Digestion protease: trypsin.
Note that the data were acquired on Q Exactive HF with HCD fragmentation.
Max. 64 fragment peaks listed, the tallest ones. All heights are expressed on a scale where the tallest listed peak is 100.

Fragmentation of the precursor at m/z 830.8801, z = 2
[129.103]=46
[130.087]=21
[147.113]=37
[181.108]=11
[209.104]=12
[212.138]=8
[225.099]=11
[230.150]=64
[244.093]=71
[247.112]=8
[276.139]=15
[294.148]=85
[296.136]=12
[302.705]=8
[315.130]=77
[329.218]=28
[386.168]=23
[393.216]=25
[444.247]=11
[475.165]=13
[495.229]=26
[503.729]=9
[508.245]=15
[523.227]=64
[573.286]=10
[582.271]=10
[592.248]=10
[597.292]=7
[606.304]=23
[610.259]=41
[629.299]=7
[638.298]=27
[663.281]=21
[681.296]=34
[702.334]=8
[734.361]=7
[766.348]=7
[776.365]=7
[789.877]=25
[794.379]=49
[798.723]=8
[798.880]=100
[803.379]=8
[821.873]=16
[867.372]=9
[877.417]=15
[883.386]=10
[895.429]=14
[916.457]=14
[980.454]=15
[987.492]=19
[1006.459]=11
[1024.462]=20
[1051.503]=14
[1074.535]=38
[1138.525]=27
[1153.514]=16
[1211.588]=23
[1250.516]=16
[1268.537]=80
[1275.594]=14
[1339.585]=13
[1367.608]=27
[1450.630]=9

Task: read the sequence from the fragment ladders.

Precursor m/z 830.8801, charge 2+, neutral mass 1659.746 Da.

y ladder, read from the C-terminal end, beginning with water plus a proton (19.018):
y1 147.113: +128.095 = K
y2 294.148: +147.035 = M(+15.99)
y3 393.216: +99.068 = V
y4 508.245: +115.029 = D
y? 867.372: +359.127 = a gap, left open
y? 980.454: +113.082 = L/I
y? 1051.503: +71.049 = A
y? 1138.525: +87.022 = S
y? 1275.594: +137.069 = H
Last y ion to MH+: 385.16 = a gap, left open

Stepping through the b ions from the N-terminus, beginning from a proton (1.007):
b? 244.093: +243.086 = a gap, perhaps D + Q, or E + N, or G + W
b? 315.130: +71.037 = A
b? 386.168: +71.038 = A
b? 523.227: +137.059 = H
b? 610.259: +87.032 = S
b? 681.296: +71.037 = A
b? 794.379: +113.083 = L/I
b? 895.429: +101.050 = T
b? 1024.462: +129.033 = E
b? 1153.514: +129.052 = E
b? 1268.537: +115.023 = D
b? 1367.608: +99.071 = V
Between the last b ion and the whole peptide (MH+ - H2O): 275.13 = a gap, perhaps F + Q, or K + M(+15.99)

From these steps alone: {243.086}AAHSALTEEDVM(ox)K. L = Leu or Ile.

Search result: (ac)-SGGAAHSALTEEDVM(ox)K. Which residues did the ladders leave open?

(ac)-SGG accounts for the 243.086 gap (calc. 243.086).
The whole peptide comes to 1659.741 Da, against 1659.746 measured.

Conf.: 0.99
Peak identities:
m/z 129.103: y1-H2O+
m/z 130.087: y1-NH3+
m/z 147.113: y1+
m/z 181.108: internal AH-CO
m/z 209.104: internal AH
m/z 225.099: internal HS
m/z 230.150: y2-CH4SO+
m/z 244.093: b3+
m/z 247.112: internal VM(ox)
m/z 276.139: y2-H2O+
m/z 294.148: y2+
m/z 296.136: internal AHS
m/z 315.130: b4+
m/z 329.218: y3-CH4SO+
m/z 386.168: b5+
m/z 393.216: y3+
m/z 444.247: y4-CH4SO+
m/z 475.165: internal TEED
m/z 495.229: a6+
m/z 503.729: b11-H2O++
m/z 508.245: y4+
m/z 523.227: b6+
m/z 573.286: y5-CH4SO+
m/z 592.248: b7-H2O+
m/z 610.259: b7+
m/z 629.299: y11-H2O++
m/z 638.298: y11++
m/z 663.281: b8-H2O+
m/z 681.296: b8+
m/z 702.334: y6-CH4SO+
m/z 776.365: b9-H2O+
m/z 794.379: b9+
m/z 798.880: p-CH4SO++
m/z 803.379: y7-CH4SO+
m/z 821.873: p-H2O++
m/z 867.372: y7+
m/z 877.417: b10-H2O+
m/z 895.429: b10+
m/z 916.457: y8-CH4SO+
m/z 980.454: y8+
m/z 1006.459: b11-H2O+
m/z 1024.462: b11+
m/z 1051.503: y9+
m/z 1074.535: y10-CH4SO+
m/z 1138.525: y10+
m/z 1153.514: b12+
m/z 1211.588: y11-CH4SO+
m/z 1268.537: b13+
m/z 1275.594: y11+
m/z 1367.608: b14+